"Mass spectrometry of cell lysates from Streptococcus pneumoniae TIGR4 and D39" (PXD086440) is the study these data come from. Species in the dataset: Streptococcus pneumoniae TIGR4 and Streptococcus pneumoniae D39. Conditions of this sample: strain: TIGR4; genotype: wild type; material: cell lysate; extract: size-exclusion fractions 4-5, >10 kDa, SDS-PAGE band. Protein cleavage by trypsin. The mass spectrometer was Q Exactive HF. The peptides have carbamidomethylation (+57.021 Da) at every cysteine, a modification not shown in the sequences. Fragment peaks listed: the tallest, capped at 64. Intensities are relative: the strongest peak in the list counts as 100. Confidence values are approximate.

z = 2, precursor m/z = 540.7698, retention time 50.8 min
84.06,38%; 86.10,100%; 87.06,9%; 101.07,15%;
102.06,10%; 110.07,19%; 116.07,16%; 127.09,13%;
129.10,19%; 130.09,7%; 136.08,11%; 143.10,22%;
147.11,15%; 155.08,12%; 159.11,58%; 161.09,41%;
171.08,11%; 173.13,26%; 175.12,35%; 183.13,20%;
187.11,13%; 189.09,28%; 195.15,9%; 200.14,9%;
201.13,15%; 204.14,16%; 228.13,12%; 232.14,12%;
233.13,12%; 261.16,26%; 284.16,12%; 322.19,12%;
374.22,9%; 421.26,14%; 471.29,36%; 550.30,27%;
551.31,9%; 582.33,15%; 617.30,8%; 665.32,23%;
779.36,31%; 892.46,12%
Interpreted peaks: 86.10 is immonium L/I | 87.06 is immonium N | 102.06 is immonium E | 161.09 is a2 | 171.08 is b2-H2O | 175.12 is y1 | 189.09 is b2 | 200.14 is internal LN-CO | 228.13 is internal LN | 284.16 is b3-H2O | 322.19 is y2 | 421.26 is y3 | 550.30 is y4 | 665.32 is y5 | 779.36 is y6 | 892.46 is y7
Sequence: TSLNDEVFR
ID confidence: 99%
PTMs: none; Molecular formula: C46H73N13O17; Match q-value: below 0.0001; From protein: Glycosyl hydrolase, family protein 31 (SPD_0285, A0A0H2ZNX8); Location: 677-685; Precursor neutral mass: 1079.525 Da; Residues whose order the peaks leave open: T1-S2